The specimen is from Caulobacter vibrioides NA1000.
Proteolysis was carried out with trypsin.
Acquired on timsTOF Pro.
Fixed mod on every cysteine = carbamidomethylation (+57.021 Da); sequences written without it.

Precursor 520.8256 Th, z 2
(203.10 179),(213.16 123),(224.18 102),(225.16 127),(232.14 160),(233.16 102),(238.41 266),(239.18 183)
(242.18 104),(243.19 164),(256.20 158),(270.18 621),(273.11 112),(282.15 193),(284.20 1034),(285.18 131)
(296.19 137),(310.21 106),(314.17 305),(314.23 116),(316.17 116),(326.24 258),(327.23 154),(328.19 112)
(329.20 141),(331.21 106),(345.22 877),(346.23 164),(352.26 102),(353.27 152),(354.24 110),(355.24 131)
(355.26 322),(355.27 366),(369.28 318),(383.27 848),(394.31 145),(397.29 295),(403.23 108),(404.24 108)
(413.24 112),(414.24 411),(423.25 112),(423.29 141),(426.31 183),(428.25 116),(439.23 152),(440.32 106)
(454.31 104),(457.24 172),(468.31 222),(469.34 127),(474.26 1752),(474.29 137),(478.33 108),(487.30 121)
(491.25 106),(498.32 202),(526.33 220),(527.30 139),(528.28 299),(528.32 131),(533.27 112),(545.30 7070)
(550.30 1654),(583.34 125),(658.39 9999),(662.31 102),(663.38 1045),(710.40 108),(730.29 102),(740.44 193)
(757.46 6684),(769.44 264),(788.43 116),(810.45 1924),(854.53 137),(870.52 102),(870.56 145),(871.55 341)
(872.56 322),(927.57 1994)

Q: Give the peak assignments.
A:
y2: 232.14
y3: 345.22
y4: 474.26
y5: 545.30
y6: 658.39
y7: 757.46
y9: 927.57
b3: 284.20
b4: 383.27
y3-NH3: 328.19
y4-NH3: 457.24
y5-NH3: 528.28
y7-NH3: 740.44
b5-H2O: 478.33
a4: 355.27
int(LV): 213.16
int(GLV): 270.18
int(LVL): 326.24
int(VLAE): 413.24

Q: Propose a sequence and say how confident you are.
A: LGLVLAEIGR
ID confidence: 99%

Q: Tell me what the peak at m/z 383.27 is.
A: m/z 383.27: b4, the first 4 residues (LGLV), charge 1+.